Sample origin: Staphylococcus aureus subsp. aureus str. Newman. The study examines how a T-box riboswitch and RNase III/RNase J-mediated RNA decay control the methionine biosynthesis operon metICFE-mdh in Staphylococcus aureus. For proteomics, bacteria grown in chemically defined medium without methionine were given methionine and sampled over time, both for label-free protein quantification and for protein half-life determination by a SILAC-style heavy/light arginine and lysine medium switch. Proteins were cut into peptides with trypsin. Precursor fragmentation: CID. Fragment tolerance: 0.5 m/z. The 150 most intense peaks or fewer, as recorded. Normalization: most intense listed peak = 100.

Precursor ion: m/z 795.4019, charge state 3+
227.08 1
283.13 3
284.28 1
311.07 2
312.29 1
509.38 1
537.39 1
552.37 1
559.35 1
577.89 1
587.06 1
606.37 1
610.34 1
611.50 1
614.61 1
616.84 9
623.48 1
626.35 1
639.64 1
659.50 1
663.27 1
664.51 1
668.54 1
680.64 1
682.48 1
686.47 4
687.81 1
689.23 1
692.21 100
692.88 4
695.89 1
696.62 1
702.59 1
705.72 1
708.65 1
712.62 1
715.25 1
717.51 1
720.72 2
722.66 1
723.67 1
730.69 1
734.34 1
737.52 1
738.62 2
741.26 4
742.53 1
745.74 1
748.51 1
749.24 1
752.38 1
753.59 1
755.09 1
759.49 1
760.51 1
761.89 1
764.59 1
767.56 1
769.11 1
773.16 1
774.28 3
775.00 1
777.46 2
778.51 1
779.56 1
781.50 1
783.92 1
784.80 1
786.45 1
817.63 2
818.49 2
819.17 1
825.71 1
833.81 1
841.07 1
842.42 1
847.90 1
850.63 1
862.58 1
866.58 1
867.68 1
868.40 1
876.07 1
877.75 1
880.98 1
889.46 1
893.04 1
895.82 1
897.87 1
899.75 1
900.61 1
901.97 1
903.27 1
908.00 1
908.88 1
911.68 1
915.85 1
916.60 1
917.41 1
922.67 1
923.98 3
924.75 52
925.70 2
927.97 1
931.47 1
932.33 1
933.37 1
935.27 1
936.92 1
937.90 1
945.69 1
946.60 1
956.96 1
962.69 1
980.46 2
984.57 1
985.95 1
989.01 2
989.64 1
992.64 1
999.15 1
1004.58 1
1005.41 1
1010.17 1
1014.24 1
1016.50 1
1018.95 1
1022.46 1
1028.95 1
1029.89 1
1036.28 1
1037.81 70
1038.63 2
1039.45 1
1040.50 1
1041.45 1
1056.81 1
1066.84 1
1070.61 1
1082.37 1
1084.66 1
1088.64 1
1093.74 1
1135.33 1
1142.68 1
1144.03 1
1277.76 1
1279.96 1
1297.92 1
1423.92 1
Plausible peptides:
1. YFPEPDIVPLYIDDAWK[Label:13C(6)15N(2)]ER[Label:13C(6)15N(4)] [probable]
Modifications: a heavy SILAC label on K17 and a heavy SILAC label on R19 | Chemical formula: C101[13C]12H160N18[15N]6O32 | Error: -0.7 ppm | Explained intensity: 70% | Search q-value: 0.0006 | From protein: Aspartyl/glutamyl-tRNA(Asn/Gln) amidotransferase subunit B (gatB, A6QIC7) | Position in protein: 269-287 | Taxon: Staphylococcus aureus | Precursor neutral mass: 2383.184 Da | Residues the ladder does not order: P5-R19
Matched peaks: 924.75 (y15++) | 616.84 (y15+++) | 989.01 (y16++) | 1037.81 (y17++) | 692.21 (y17+++) | 741.26 (y18+++) | 311.07 (b2) | 283.13 (a2)